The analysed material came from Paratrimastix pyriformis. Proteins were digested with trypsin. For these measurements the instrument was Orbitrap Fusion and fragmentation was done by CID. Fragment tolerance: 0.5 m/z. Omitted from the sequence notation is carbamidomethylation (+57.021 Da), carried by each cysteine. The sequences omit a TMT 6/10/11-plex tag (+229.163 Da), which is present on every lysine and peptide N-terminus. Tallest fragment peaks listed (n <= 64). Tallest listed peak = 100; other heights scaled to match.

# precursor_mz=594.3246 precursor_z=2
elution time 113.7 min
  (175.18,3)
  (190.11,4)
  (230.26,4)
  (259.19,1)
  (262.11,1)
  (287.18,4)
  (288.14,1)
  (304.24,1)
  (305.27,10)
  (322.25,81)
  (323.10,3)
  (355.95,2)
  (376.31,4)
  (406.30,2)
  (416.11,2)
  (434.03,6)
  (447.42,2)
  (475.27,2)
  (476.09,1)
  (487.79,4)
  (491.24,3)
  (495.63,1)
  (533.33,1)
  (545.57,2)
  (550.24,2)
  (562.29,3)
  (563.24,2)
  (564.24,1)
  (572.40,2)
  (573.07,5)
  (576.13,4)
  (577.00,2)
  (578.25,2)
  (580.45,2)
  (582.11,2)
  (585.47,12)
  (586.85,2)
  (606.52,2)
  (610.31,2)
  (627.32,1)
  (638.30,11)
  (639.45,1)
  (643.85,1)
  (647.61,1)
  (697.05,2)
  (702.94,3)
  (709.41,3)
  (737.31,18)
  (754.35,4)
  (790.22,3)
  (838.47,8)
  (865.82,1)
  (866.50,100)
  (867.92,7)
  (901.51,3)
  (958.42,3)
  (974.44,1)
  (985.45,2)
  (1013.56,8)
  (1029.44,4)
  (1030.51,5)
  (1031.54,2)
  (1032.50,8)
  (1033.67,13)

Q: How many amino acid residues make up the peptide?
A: The peptide has 8 residues.

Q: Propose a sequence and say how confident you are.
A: GFGFVEFR
Chance of being right: 99%

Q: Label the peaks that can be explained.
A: 175.18: y1, 322.25: y2, 550.24: y4, 754.35: y6, 901.51: y7, 287.18: b1, 491.24: b3, 638.30: b4, 737.31: b5, 866.50: b6, 1013.56: b7, 305.27: y2-NH3, 416.11: b2-H2O, 610.31: a4, 709.41: a5, 838.47: a6, 985.45: a7, 585.47: precursor-H2O^2, 639.45: b4 13C

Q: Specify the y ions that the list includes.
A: y1, y2, y4, y6 and y7.

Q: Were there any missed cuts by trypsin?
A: No missed sites.